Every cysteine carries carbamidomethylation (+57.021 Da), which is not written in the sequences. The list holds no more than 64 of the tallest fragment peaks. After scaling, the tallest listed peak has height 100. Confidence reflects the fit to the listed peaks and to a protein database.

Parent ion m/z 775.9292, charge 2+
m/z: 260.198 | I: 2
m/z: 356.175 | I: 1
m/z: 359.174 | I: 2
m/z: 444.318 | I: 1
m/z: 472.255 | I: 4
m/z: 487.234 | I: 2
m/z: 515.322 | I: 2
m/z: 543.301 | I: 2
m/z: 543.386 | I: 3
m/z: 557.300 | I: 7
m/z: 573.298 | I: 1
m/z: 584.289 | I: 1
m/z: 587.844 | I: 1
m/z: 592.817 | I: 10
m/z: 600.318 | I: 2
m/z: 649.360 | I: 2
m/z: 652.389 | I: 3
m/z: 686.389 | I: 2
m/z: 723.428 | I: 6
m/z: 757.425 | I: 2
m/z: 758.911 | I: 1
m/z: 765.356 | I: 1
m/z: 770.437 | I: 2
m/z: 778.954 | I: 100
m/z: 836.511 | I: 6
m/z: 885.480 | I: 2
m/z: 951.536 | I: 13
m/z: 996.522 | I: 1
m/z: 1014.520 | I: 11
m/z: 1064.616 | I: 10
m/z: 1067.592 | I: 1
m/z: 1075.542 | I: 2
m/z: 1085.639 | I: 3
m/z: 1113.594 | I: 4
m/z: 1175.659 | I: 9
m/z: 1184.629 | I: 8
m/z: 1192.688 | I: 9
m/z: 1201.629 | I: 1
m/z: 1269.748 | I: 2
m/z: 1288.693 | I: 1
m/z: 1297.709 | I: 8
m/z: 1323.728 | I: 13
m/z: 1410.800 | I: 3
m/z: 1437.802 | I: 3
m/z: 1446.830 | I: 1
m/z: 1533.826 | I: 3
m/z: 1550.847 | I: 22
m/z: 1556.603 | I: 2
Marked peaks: b3 = 359.174, b4 = 487.234, b5 = 600.318, y5 = 652.389, y6 = 723.428, y7 = 836.511, y8 = 951.536, y9 = 1064.616, y10-NH3 = 1175.659, y10 = 1192.688, y11 = 1323.728, p = 1550.847
Potential peptides:
1) NLMQLN[Deamidated]LAHNILR 0.99
PTMs: deamidation on N6; Monoisotopic mass: 1549.8399 Da; Precursor mass error: +2.6 ppm; Cleavages seen: 7 of 12; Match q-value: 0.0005; From protein: Prolargin (PRELP, P51888); Order not shown by the fragments: N1-L2, H9-R13

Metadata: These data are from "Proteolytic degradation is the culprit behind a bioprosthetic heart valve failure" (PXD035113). Organism: Homo sapiens. Protease used: trypsin. Instrument = maXis.